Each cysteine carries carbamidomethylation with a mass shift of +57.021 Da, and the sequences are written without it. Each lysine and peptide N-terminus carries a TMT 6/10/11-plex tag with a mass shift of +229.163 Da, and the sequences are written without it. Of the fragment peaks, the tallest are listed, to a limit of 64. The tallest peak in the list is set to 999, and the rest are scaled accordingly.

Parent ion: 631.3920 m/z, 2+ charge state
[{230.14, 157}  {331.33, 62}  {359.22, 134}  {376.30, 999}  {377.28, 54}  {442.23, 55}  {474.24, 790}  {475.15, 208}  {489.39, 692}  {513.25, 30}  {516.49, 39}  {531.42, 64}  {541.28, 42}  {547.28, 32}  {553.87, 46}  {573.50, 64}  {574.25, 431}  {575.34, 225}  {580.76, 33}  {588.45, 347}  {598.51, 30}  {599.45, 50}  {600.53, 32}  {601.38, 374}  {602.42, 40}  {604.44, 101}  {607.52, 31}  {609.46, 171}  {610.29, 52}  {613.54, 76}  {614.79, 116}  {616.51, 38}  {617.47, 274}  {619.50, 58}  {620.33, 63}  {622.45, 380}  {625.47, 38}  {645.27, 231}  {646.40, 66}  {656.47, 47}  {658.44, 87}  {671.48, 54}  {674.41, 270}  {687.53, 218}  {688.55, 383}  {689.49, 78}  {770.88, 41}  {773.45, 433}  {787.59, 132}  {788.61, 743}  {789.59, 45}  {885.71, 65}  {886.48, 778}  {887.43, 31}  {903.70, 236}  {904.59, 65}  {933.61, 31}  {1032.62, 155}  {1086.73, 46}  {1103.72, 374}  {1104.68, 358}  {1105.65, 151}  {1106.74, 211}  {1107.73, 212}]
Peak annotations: y1 +K 376.30 | y2 +L 489.39 | y3 +V 588.45 | y4 +V 687.53 | y5 +T 788.61 | y6 +D 903.70 | b1 +E 359.22 | b2 +D 474.24 | b3 +T 575.34 | b4 +V 674.41 | b5 +V 773.45 | b6 +L 886.48 | b4-H2O 656.47 | a1 331.33 | a3 547.28 | precursor-H2O^2 622.45 | y1 13C 377.28 | b2 13C 475.15 | y5 13C 789.59 | b6 13C 887.43 | y6 13C 904.59
Sequences that fit:
#1 EDTVVLK | 99%
Molecular formula: C51[13C]8H102N10[15N]2O17; Error: -0.0 ppm; Share of listed intensity explained: 57%; Cleavages seen: 6 of 6; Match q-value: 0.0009; Protein match: Intermembrane lipid transfer protein VPS13B (VPS13B, Q7Z7G8); Precursor neutral mass: 1260.769 Da

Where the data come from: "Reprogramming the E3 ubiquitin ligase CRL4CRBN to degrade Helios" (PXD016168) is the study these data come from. organism=Homo sapiens. Proteins were digested with trypsin. For these measurements the instrument was Orbitrap Fusion Lumos and fragmentation was done by CID. Expect fragment mass errors of up to 0.5 m/z.